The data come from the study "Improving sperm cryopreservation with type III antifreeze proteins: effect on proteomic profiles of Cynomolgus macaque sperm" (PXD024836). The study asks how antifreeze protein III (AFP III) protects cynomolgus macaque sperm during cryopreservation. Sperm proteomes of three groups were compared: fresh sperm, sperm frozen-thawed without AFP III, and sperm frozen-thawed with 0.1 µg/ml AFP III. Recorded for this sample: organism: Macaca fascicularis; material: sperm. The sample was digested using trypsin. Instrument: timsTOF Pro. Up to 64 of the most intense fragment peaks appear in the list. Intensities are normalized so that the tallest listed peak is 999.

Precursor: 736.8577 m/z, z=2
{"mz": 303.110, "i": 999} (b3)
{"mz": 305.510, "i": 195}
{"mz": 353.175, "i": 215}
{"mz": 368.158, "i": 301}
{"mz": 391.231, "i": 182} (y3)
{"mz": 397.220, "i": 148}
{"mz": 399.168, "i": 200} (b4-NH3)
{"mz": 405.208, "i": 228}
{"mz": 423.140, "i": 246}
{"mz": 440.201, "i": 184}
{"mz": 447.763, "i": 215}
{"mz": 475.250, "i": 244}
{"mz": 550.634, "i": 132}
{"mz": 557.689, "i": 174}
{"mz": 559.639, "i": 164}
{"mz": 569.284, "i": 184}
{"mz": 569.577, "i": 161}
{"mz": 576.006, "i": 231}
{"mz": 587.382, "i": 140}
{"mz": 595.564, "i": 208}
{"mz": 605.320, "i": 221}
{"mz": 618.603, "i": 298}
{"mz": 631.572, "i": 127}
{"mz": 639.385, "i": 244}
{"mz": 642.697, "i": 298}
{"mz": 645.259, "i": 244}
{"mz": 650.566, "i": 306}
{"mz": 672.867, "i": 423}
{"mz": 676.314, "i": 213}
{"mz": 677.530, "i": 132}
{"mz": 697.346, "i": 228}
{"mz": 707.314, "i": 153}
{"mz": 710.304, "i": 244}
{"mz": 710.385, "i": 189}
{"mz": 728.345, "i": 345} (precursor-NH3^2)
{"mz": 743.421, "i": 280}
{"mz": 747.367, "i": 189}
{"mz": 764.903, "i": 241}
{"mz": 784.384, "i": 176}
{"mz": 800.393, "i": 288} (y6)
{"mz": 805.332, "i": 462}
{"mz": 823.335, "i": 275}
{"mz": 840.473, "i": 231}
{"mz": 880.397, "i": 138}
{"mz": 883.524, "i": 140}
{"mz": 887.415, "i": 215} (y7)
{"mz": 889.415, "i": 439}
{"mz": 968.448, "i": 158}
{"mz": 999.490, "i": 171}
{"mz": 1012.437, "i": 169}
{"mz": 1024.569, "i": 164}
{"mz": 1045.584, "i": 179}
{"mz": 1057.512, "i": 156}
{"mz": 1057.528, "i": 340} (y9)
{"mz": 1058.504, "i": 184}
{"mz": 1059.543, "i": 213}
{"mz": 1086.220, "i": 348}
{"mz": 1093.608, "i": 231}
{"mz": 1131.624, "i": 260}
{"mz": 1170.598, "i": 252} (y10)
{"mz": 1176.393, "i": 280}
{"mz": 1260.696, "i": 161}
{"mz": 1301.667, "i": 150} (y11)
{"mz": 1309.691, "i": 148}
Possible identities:
1) NGMIGLSDFFFPK: 99%
Chemical formula: C70H101N15O18S
Explained intensity: 20%
Cleavages seen: 6 of 12
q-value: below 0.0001
Residues the ladder does not order: N1-G2, G5-L6, D8-F10, F11-K13